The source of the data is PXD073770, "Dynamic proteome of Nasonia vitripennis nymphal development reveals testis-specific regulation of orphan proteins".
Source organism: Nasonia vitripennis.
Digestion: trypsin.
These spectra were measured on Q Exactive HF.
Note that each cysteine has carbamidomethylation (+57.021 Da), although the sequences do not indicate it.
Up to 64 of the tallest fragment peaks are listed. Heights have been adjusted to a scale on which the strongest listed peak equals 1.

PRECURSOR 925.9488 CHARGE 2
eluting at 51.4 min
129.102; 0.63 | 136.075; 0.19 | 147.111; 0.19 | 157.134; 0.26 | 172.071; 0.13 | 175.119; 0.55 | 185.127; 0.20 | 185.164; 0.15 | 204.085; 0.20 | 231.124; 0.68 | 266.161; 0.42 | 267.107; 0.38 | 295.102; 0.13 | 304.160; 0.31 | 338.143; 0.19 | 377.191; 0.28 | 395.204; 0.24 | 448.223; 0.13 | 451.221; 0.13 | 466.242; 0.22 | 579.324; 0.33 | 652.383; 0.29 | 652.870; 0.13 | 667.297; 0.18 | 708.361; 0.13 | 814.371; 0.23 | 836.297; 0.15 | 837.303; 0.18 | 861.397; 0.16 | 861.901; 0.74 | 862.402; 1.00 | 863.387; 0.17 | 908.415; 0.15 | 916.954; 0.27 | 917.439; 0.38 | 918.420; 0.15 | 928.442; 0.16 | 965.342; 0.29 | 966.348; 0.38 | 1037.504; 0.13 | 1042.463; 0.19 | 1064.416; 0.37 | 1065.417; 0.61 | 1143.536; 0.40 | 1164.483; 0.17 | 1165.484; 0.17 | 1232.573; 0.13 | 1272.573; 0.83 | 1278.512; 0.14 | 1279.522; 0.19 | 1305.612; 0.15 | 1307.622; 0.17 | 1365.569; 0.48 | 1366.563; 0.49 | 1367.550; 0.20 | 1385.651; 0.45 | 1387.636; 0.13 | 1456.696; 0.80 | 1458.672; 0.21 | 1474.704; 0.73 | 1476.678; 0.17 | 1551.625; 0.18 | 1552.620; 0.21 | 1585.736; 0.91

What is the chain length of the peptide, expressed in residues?
A total of 15 residues.

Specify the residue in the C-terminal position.
R, arginine.

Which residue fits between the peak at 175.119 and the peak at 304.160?
A residue mass of 129.043, that of glutamate (E), matches the observed gap of 129.041.

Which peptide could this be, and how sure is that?
KHEAIETDIFAYEER 99%

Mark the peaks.
175.12 = y1, 304.16 = y2, 667.30 = y5, 814.37 = y6, 1143.54 = y9, 1272.57 = y10, 1385.65 = y11, 1456.70 = y12, 1585.74 = y13, 861.90 = y14++, 266.16 = b2, 395.20 = b3, 466.24 = b4, 579.32 = b5, 708.36 = b6, 377.19 = b3-H2O, 917.44 = prec-NH3++, 157.13 = int. AI-CO, 185.13 = int. AI, 267.11 = int. HE, 338.14 = int. HEA, 136.08 = imm(Y), 862.40 = y14++ isotope